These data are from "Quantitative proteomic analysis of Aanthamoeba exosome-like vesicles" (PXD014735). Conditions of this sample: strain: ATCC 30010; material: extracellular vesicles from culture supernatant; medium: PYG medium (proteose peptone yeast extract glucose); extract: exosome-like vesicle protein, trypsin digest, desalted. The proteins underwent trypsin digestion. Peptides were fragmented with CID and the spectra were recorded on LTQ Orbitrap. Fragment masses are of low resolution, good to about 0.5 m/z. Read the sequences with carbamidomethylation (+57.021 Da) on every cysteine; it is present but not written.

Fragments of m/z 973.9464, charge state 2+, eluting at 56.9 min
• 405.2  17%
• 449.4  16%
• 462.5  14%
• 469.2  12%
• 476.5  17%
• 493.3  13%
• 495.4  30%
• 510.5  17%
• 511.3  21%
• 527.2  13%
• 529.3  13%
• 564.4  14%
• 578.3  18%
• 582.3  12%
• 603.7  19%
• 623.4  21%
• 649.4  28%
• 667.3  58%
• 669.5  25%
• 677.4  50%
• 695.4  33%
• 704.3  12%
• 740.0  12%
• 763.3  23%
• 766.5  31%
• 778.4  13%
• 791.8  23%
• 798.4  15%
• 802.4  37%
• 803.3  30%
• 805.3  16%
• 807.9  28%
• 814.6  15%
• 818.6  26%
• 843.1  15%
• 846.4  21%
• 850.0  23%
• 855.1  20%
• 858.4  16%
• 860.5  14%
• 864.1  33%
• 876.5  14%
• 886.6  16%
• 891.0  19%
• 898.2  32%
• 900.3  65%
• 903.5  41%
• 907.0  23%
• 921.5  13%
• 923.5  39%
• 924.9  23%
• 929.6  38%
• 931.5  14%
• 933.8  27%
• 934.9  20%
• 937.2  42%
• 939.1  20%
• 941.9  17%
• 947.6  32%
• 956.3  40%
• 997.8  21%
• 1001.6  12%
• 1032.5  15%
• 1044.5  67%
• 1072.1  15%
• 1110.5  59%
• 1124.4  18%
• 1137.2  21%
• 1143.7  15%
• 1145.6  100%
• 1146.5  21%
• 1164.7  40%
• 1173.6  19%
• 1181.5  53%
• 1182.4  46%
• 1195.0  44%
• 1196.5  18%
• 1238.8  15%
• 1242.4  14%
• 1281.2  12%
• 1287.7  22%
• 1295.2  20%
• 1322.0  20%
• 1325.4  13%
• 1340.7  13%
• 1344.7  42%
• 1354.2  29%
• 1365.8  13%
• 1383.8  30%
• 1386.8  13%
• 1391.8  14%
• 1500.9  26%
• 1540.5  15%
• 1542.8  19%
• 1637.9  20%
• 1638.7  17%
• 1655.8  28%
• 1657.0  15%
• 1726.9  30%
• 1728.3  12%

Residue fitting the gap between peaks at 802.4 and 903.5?
A gap of 101.1 fits threonine (T), residue mass 101.0.

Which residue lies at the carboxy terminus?
Methionine [M].

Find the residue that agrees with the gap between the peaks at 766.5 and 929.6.
The spacing comes out at 163.1. That corresponds to tyrosine (Y), residue mass 163.1.

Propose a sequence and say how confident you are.
IFNEVYYDTPDNAIAAM
Confidence: near certain, 99%

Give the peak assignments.
- 405.2: y4
- 802.4: y8
- 903.5: y9
- 1181.5: y11
- 1344.7: y12
- 766.5: b6
- 929.6: b7
- 1044.5: b8
- 1145.6: b9
- 1542.8: b13
- 1655.8: b14
- 1726.9: b15
- 1001.6: y10-NH3
- 1340.7: b11-NH3
- 1637.9: b14-H2O
- 476.5: y5 or a4
- 1146.5: b9 isotope
- 1182.4: y11 isotope
- 1638.7: b14-H2O isotope
- 1657.0: b14 isotope

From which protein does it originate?
Uncharacterized protein (ACA1_062680, L8GWC9), residues 137 to 153.

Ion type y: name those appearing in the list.
y4, y8, y9, y11 and y12.

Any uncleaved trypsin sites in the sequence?
None.